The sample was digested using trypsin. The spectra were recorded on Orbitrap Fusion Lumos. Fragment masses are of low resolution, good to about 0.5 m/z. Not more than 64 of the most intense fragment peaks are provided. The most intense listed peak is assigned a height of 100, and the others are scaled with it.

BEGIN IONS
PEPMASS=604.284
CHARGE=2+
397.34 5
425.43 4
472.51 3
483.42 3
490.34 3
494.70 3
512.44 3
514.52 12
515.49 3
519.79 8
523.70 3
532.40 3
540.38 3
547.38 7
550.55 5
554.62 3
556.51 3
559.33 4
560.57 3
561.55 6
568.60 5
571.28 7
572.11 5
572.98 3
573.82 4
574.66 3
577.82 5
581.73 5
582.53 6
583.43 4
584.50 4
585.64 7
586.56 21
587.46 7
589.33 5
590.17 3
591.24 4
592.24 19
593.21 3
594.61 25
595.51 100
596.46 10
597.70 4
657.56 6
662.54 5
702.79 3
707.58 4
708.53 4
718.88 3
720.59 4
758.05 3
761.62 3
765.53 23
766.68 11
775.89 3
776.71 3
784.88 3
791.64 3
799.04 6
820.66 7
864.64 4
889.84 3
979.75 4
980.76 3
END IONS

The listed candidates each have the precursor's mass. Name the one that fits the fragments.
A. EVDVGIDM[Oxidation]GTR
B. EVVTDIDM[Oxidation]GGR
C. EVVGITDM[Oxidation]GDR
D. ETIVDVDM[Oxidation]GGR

A fits best. Matched fragment ions of the b and y series: 6 for A, 3 for B, 2 for C and 3 for D.

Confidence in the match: highly likely
Annotated peaks: 595.51 p-H2O²⁺; 765.53 y7; 766.68 y7 iso1